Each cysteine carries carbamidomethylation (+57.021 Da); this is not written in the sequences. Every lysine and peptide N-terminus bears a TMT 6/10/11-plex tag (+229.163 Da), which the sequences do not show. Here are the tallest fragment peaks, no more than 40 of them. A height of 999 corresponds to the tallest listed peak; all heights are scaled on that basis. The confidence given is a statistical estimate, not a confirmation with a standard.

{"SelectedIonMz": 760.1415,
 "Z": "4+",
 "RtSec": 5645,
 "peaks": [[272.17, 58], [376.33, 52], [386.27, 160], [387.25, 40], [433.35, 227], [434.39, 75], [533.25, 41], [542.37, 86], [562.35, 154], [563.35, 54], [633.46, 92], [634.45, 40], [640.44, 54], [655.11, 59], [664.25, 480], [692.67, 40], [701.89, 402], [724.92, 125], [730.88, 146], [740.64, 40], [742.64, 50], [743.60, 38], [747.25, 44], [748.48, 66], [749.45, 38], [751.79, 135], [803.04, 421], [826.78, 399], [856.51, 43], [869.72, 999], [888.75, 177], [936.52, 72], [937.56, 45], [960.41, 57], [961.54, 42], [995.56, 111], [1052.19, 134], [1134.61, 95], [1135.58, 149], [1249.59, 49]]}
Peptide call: GCALADHLLHTQAQDGAISTDAEGK (prob. 0.90)
PTMs: only the fixed ones
Theoretical neutral mass: 3036.5340 Da
Intensity explained: 14%
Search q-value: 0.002
Taxon: Homo sapiens
Stretches of unproven order: G1-T20
Fragment assignments:
376.33,y1
433.35,y2
434.39,y2 M+1
562.35,y3
563.35,y3 M+1
633.46,y4
634.45,y4 M+1
748.48,y5
749.45,y5 M+1

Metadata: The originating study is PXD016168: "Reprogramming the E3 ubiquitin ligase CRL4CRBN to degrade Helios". The sample derives from Homo sapiens. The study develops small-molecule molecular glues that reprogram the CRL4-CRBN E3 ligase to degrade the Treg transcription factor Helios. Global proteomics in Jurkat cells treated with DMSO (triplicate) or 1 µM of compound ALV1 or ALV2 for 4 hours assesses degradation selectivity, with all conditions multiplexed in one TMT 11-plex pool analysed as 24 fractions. The protease here was trypsin. The spectra come from Orbitrap Fusion Lumos, and fragmentation was by CID. Fragment masses are of low resolution, good to about 0.5 m/z.